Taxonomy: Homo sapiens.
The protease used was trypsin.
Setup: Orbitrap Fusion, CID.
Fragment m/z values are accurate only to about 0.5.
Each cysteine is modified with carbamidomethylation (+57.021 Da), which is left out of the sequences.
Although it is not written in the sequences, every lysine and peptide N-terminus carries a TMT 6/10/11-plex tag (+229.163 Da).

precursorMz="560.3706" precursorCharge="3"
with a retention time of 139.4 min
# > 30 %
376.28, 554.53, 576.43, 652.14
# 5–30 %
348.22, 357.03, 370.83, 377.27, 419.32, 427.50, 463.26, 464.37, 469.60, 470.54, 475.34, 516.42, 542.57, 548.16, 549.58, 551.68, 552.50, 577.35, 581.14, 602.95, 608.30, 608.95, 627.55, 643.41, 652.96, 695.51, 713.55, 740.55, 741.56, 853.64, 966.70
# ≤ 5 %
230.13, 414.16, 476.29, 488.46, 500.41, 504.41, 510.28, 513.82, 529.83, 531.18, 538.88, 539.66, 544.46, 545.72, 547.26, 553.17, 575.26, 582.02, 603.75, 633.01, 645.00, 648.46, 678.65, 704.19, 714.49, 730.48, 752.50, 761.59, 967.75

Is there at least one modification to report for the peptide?
No, there is none to report.

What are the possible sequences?
VIGQLLLHTVK - 0.99

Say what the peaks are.
554.53 prec-18^3+ | 652.14 b10^2+ | 376.28 y1 | 576.43 y3 | 552.50 b8^2+ | 475.34 y2 | 602.95 b9^2+ | 966.70 b7 | 713.55 y4 | 853.64 b6 | 627.55 b4 | 577.35 y3 M+1 | 695.51 y4-18 | 740.55 b5 | 643.41 b10-18^2+ | 377.27 y1 M+1 | 370.83 b5^2+ | 967.75 b7 M+1 | 476.29 y2 M+1 | 714.49 y4 M+1

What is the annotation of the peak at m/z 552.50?
The m/z 552.50 peak is b8^2+, meaning the first 8 residues (VIGQLLLH), charge 2+.

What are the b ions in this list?
b4, b5, b6, b7, b8, b9 and b10.

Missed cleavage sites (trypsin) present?
Missed sites: 0.